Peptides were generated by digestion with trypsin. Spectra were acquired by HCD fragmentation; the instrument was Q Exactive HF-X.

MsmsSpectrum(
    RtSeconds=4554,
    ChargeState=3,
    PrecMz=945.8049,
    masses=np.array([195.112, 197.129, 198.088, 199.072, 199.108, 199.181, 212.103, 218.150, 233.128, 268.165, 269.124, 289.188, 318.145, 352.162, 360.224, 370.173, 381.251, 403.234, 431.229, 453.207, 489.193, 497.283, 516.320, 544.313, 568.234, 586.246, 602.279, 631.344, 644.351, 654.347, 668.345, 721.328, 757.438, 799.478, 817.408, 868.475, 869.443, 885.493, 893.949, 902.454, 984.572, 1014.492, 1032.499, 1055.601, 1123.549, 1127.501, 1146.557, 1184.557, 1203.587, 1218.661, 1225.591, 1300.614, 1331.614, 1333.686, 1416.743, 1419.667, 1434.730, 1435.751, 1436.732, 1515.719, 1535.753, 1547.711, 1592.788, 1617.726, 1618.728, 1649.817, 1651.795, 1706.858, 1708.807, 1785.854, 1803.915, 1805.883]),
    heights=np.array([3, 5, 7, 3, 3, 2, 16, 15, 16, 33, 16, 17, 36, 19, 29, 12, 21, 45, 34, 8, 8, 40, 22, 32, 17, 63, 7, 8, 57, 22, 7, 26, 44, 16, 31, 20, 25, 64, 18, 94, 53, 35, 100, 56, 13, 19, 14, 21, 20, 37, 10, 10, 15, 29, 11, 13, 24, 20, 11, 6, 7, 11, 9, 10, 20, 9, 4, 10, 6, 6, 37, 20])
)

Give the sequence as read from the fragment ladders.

Precursor m/z = 945.8049, charge = 3+, neutral mass = 2834.393 Da.

Take water plus a proton (19.018) as the start and read the y series from the C-terminus:
y2 218.150: +199.132 = a gap (could be A + K, in either order)
y3 289.188: +71.038 = A
y4 360.224: +71.036 = A
y5 497.283: +137.059 = H
y6 644.351: +147.068 = F
y7 757.438: +113.087 = L/I
y8 885.493: +128.055 = Q
y9 984.572: +99.079 = V
y10 1055.601: +71.029 = A
y11 1218.661: +163.060 = Y
y12 1333.686: +115.025 = D
y13 1434.730: +101.044 = T
y 1649.817: +215.087 = a gap (could be N + T, or Q + S, in either order)
y 1706.858: +57.041 = G
y 1803.915: +97.057 = P
Delta (MH+ - last y): 1031.49 = unidentified residues

Start at 1.007 (a proton) and follow the b series from the N-terminus:
b 318.145: +317.138 = a gap (could be M + W, in either order)
b 431.229: +113.084 = L/I
b 544.313: +113.084 = L/I
b 631.344: +87.031 = S
b 817.408: +186.064 = a gap (could be W, or A + D, or E + G, in either order)
b 1032.499: +215.091 = a gap (could be N + T, or Q + S, in either order)
b 1300.614: +268.115 = a gap (could be H + M, in either order)
b 1617.726: +317.112 = a gap (could be M + W, in either order)

The complement of y 1649.817 lies 114.02 from b 1300.614: possibly N, or G + G
The complement of y 1434.730 lies 101.06 from b 1300.614: T

Sequence with mass gaps: {317.138}LLS{186.064}{215.091}PG{114.02}TTDYAVQLFHAA{199.132}. Any L could be I.

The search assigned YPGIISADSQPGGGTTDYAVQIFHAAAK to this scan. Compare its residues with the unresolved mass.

YPG accounts for the 317.138 gap (calc. 317.138).
AD accounts for the 186.064 gap (calc. 186.064).
SQ accounts for the 215.091 gap (calc. 215.091).
GG accounts for the 114.02 gap (calc. 114.043).
AK accounts for the 199.132 gap (calc. 199.132).
The peptide's calculated mass is 2834.388 Da.

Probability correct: 98%
Labelled peaks: {"b10": 1032.499, "y18^2": 902.454, "y8": 885.493, "y6": 644.351, "y10": 1055.601, "y9": 984.572, "a4": 403.234, "y7": 757.438, "y5": 497.283, "y11": 1218.661, "y18": 1803.915, "b3": 318.145, "b10-18": 1014.492, "b4": 431.229, "internal PGI": 268.165, "b5": 544.313, "b8": 817.408, "y4": 360.224, "y12": 1333.686, "y13": 1434.730, "a5": 516.320, "internal PGII": 381.251, "y8-17": 868.475, "y18-17^2": 893.949, "y3": 289.188, "a2": 233.128, "internal PGG": 212.103, "internal PGGG": 269.124, "y2": 218.150, "y23^2": 1146.557, "internal SQPG": 370.173, "y17": 1706.858, "b14": 1300.614, "b17": 1617.726, "b13-18": 1225.591, "y16": 1649.817, "b6": 631.344}